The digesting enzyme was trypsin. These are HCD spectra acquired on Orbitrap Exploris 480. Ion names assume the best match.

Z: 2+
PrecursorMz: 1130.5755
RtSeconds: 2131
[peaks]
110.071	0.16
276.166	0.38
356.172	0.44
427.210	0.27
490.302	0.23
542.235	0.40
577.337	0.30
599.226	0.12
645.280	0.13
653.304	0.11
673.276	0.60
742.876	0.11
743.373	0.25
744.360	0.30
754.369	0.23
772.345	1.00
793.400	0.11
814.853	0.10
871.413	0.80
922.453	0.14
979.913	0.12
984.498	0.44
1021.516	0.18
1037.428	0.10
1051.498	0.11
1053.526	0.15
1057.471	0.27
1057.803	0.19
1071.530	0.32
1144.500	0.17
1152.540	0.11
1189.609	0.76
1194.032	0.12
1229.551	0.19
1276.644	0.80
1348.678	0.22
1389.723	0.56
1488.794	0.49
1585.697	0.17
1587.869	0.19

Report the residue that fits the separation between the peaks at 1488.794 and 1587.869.
Difference 99.075, in line with valine (V) (residue mass 99.068).

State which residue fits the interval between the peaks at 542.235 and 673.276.
The gap comes to 131.041. The residue that fits is methionine (M), residue mass 131.040.

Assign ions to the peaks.
490.30 is y4, 577.34 is y5 +S, 922.45 is y8 +ETD, 1189.61 is y11 +PGI, 1276.64 is y12 +S, 1389.72 is y13 +I, 1488.79 is y14 +V, 1587.87 is y15 +V, 1021.52 is y19++, 356.17 is b3 +AFH, 427.21 is b4 +A, 542.24 is b5 +D, 673.28 is b6 +M, 772.35 is b7 +V, 871.41 is b8 +V, 984.50 is b9 +I, 1071.53 is b10 +S, 1053.53 is b10-H2O, 645.28 is a6, 110.07 is Imm-H

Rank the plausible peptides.
  AFHADMVVISPGIETDSPFVK - 99%

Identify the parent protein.
UDP-N-acetylmuramoylalanine--D-glutamate ligase (murD, B2UPV8), residues 60 to 80.